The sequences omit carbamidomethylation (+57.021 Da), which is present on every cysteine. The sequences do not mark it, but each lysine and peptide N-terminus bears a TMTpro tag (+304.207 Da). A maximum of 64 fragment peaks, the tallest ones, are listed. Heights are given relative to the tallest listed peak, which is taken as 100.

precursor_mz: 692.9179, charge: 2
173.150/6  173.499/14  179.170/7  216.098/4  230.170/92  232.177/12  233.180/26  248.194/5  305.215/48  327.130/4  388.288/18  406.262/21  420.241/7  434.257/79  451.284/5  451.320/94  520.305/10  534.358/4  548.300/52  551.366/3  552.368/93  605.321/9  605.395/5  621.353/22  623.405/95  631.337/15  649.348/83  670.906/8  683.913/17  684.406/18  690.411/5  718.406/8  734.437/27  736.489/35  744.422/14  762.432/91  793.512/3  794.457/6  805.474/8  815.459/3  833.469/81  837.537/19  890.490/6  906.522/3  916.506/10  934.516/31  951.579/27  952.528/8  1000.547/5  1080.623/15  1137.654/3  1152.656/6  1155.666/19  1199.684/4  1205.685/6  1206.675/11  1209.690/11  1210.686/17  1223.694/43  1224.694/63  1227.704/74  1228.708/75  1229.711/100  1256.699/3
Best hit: ENTLATK 60%; else ENTIATK 40%
The I/L forms fit the peaks equally well.
Assigned peaks (first sequence): NT internal = 216.098, intact tag = 305.215, a1 = 406.262, b1 = 434.257, y1 = 451.320, a2 = 520.305, y2-H2O = 534.358, b2 = 548.300, y2 = 552.368, y3-H2O = 605.395, a3 = 621.353, y3 = 623.405, b3-H2O = 631.337, b3 = 649.348, parent-H2O++ = 683.913, parent-NH3++ = 684.406, a4 = 734.437, y4 = 736.489, b4-H2O = 744.422, b4 = 762.432, a5 = 805.474, b5-H2O = 815.459, b5 = 833.469, y5 = 837.537, a6 = 906.522, b6-H2O = 916.506, b6 = 934.516, y6 = 951.579

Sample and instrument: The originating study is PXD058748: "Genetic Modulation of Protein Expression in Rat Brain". The analysed material came from Rattus norvegicus. Sample conditions: material: whole brain. The proteins had been digested by trypsin. Instrument: Orbitrap Fusion; fragmentation: HCD.